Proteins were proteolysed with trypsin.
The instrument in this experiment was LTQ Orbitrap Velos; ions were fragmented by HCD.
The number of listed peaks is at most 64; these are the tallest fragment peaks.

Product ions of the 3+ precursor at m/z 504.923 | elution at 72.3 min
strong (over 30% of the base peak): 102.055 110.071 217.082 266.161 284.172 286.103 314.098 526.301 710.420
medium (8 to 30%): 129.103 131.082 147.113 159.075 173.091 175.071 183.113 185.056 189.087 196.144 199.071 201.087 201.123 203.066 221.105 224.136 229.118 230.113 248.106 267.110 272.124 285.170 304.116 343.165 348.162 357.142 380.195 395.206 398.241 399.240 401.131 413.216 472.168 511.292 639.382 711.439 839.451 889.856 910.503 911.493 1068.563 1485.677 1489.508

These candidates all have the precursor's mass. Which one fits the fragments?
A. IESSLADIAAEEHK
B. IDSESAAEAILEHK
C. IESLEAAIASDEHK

Option B.

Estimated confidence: very high, 99%
Annotation:
284.17  y2+
526.30  y4+
110.07  imm H
710.42  y6+
266.16  y2-H2O+
102.06  imm E
286.10  internal SES-H2O
910.50  y8+
229.12  b2+
201.12  a2+
413.22  y3+
272.12  internal AAE
1068.56  y10+
639.38  y5+
147.11  y1+
395.21  y3-H2O+
129.10  y1-H2O+
380.20  internal LEH
839.45  y7+
304.12  internal SES
230.11  internal SAA